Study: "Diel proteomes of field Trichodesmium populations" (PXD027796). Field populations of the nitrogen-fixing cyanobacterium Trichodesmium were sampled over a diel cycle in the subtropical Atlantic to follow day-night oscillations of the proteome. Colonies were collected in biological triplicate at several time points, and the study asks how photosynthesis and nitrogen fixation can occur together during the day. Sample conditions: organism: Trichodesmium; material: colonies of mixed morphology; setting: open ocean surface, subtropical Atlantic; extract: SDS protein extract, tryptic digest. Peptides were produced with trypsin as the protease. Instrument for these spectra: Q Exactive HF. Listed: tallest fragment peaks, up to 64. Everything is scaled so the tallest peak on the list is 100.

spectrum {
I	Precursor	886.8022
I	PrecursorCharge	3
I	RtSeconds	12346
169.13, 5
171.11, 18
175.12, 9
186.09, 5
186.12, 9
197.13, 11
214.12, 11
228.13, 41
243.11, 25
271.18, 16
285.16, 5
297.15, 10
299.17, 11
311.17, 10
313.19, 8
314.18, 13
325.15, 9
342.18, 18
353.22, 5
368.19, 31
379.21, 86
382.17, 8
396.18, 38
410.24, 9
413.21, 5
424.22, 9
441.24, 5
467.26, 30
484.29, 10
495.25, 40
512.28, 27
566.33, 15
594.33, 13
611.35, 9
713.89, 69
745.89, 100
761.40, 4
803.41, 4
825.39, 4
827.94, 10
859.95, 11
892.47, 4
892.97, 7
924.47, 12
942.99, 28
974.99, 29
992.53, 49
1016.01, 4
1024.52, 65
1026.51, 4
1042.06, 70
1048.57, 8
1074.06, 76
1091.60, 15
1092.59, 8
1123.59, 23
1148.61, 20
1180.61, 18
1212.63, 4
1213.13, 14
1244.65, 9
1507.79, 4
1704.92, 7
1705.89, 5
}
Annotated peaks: 175.12 (y1 +R) | 379.21 (y3 +GF) | 825.39 (y7) | 745.89 (y13(2+)) | 803.41 (y14(2+) +D) | 1074.06 (y19(2+)) | 1123.59 (y20(2+) +V) | 1180.61 (y21(2+) +N) | 1244.65 (y23(2+) +GA) | 171.11 (b2 +GL) | 228.13 (b3 +G) | 299.17 (b4 +A) | 413.21 (b5 +N) | 512.28 (b6 +V) | 713.89 (y13-CH4SO(2+)) | 1042.06 (y19-CH4SO(2+)) | 1148.61 (y21-CH4SO(2+)) | 396.18 (b5-NH3) | 495.25 (b6-NH3) | 271.18 (a4) | 484.29 (a6) | 169.13 (internal PV-CO) | 186.09 (internal AN) | 186.12 (internal NV-CO) | 197.13 (internal PV) | 214.12 (internal NV) | 243.11 (internal GAN) | 285.16 (internal ANV) | 342.18 (internal GANV)
Putative peptide: GLGANVIVTEVDPVRAIEAIM[Oxidation]DGFR
How sure: weak
Other contenders: GLGANVVITEVDPVRAIEAIM[Oxidation]DGFR, very weak
Observed mass: 2657.385 Da